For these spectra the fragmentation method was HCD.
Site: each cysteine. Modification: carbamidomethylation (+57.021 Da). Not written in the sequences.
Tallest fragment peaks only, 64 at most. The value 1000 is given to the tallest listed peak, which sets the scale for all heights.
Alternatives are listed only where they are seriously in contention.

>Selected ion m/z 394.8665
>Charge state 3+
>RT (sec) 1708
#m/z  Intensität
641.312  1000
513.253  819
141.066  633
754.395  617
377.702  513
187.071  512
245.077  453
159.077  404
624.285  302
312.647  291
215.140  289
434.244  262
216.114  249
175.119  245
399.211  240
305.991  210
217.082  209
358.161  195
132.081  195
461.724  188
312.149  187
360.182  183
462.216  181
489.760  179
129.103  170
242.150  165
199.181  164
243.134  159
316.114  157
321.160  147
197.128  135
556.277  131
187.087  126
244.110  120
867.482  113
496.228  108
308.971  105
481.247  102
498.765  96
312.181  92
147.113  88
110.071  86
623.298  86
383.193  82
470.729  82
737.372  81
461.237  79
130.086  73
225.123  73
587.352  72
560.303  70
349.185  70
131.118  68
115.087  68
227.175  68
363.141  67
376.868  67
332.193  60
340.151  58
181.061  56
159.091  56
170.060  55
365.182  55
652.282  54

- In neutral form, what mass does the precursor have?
  Neutral mass = 3 × (m/z − 1.00728) = 1181.578 Da.

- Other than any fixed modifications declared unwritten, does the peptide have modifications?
  No.

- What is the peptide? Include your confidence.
  ADELLQNSHR
Probability correct: 99%

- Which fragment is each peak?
  110.071 immonium H | 159.077 a2 | 175.119 y1 | 187.071 b2 | 199.181 internal LL-CO | 215.140 internal EL-CO | 217.082 internal DE-CO | 225.123 internal EL-H2O | 227.175 internal LL | 242.150 internal LQ | 243.134 internal EL | 245.077 internal DE | 312.181 y2 | 312.647 y5-NH3^2 | 316.114 b3 | 321.160 y5^2 | 340.151 internal DEL-H2O | 358.161 internal DEL | 377.702 y6^2 | 399.211 y3 | 434.244 y7^2 | 489.760 y8-H2O^2 | 496.228 y4-NH3 | 498.765 y8^2 | 513.253 y4 | 556.277 y9^2 | 623.298 y5-H2O | 624.285 y5-NH3 | 641.312 y5 | 737.372 y6-NH3 | 754.395 y6 | 867.482 y7

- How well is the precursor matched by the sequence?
  Theoretical m/z = 394.8669, thus error = -1.0 ppm.

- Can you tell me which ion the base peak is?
  For m/z 641.312, the assignment is y5: the last 5 residues (QNSHR), charge 1+.

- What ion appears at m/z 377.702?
  The peak at m/z 377.702 comes from y6^2, that is, the last 6 residues (LQNSHR), charge 2+.